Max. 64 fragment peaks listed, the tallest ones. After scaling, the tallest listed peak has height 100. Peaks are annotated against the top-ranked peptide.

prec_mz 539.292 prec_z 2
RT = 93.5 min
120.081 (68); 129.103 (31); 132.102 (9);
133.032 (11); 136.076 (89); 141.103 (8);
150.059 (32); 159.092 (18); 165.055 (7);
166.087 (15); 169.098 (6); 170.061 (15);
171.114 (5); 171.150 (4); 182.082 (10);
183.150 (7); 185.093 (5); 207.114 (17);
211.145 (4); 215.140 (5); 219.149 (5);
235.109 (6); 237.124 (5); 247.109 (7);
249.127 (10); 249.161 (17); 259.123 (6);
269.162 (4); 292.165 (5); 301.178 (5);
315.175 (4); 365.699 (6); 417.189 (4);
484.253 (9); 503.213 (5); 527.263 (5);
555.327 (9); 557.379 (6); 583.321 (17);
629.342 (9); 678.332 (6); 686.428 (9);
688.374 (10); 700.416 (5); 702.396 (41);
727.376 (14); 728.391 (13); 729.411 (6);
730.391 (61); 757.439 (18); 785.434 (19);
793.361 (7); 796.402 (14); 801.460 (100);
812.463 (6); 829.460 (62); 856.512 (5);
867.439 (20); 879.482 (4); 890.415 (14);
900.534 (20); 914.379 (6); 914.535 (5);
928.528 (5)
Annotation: 120.081 -> immonium F, 150.059 -> y1, 171.114 -> a2, 249.127 -> y2, 292.165 -> b5(2+), 365.699 -> b6(2+), 484.253 -> b4, 555.327 -> a5, 583.321 -> b5, 629.342 -> internal PERVF, 702.396 -> a6, 730.391 -> b6, 801.460 -> a7, 829.460 -> b7, 879.482 -> y7, 900.534 -> a8, 928.528 -> b8
Candidates: {"TPERVFVVM": "99%"}
PTMs: none
Backbone bonds with an ion: 6 of 8
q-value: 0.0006
Stretches of unproven order: T1-P2, E3-R4

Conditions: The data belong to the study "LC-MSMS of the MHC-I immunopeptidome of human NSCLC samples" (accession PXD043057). In terms of species, the sample is from Homo sapiens. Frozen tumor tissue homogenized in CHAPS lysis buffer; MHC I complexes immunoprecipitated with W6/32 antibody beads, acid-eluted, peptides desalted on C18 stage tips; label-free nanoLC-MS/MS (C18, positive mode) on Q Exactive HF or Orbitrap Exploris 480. Sample conditions: material: lung tumor tissue; clinical group: non-small cell lung carcinoma; extract: MHC class I immunoprecipitation (W6/32), eluted peptides. Enzyme: none (no digestion step).